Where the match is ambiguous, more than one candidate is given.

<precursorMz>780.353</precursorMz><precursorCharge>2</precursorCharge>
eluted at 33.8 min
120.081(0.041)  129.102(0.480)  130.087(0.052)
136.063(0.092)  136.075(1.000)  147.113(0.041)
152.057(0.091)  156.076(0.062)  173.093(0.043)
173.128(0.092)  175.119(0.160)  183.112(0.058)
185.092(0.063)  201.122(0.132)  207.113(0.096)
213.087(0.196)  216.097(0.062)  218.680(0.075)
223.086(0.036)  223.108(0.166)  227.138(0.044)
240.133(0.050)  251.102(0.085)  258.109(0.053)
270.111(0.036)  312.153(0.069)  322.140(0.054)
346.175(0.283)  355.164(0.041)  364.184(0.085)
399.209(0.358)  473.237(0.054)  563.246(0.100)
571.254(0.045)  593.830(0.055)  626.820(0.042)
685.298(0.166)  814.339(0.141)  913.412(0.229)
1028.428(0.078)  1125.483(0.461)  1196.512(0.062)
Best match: ISYAPDVENGDHSR (confidence 90%)
PTMs: none; Intensity explained: 73%; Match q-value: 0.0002; Measured neutral mass: 1558.691 Da
Marked peaks: Imm-Y at 136.075; a2 at 173.128; y1 at 175.119; b2-H2O at 183.112; internal-PD-CO at 185.092; b2 at 201.122; internal-PD at 213.087; internal-SY-CO at 223.108; internal-SY at 251.102; internal-PDV at 312.153; internal-SYA at 322.140; b3-H2O at 346.175; b3 at 364.184; y3 at 399.209; y10^2+ at 563.246; y5 at 571.254; y6 at 685.298; y7 at 814.339; y8 at 913.412; y9 at 1028.428; y10 at 1125.483; y11 at 1196.512

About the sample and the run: Conditions of this sample: material: conidial surface peptides (trypsin shaving); medium: potato dextrose agar. Digestion enzyme: trypsin. The mass spectrometer used for acquisition was Q Exactive HF.